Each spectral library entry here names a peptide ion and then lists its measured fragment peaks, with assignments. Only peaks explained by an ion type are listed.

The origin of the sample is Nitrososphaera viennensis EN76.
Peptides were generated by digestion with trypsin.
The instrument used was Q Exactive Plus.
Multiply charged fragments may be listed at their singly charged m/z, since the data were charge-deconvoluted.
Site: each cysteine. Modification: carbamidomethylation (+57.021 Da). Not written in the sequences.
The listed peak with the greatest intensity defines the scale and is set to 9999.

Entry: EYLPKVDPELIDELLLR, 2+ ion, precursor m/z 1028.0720
(1210.705,9999)[y10+] (1649.949,7187)[y14+] (226.155,6830)[internal PK] (1325.726,5410)[y11+] (440.250,4670)[internal PKVD] (2055.133,4563)[precursor+] (293.113,3322)[b2+] (1424.794,1937)[y12+]
(265.118,1760)[a2+] (325.223,1715)[internal PKV] (643.415,1091)[y5+] (175.119,633)[y1+] (730.410,544)[b6+] (1019.068,513)[precursor-H2O++] (845.440,459)[b7+] (275.102,388)[b2-H2O+]
(712.396,359)[b6-H2O+] (388.187,300)[b3-H2O+] (882.012,254)[y15++] (339.241,227)[internal LPK] (758.440,226)[y6+]
Confidence in the match: 99%

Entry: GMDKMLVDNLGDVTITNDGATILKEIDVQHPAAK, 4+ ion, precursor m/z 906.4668
(2021.068,9999)[y19+] (2235.199,8539)[y21+] (386.240,4917)[y4+] (1004.453,3418)[b9+] (775.385,3315)[b7+] (1289.586,3266)[b12+] (2506.343,3066)[y24+] (1920.021,3049)[y18+]
(676.317,2282)[b6+] (1690.965,2202)[y16+] (1348.756,1993)[y12+] (1067.585,1839)[y20++] (750.423,1404)[y7+] (1107.595,1356)[y10+] (865.458,1225)[y8+] (1235.668,1032)[y11+]
(890.403,1022)[b8+] (1167.635,956)[y22++] (523.299,917)[y5+] (1002.532,763)[y19-NH3++] (978.534,721)[y9+] (1109.594,684)[y21-NH3++] (286.140,665)[internal LGD] (563.232,596)[b5+]
(1117.538,541)[b10+] (1388.648,390)[b13+] (903.485,373)[y17++] (987.434,341)[b9-NH3+] (400.183,341)[internal DNLG] (1272.560,312)[b12-NH3+] (298.141,277)[internal DVT-H2O] (1471.705,275)[b14-H2O+]
(559.274,267)[b10++] (373.171,262)[internal GDVT] (432.189,235)[b4+] (316.150,232)[internal DVT] (329.147,224)[internal VDN] (1002.022,224)[y19-H2O++] (1109.105,216)[y21-H2O++] (651.361,207)[y6+]
(1489.709,168)[b14+] (1244.656,168)[y24-H2O++]
Confidence in the match: 99%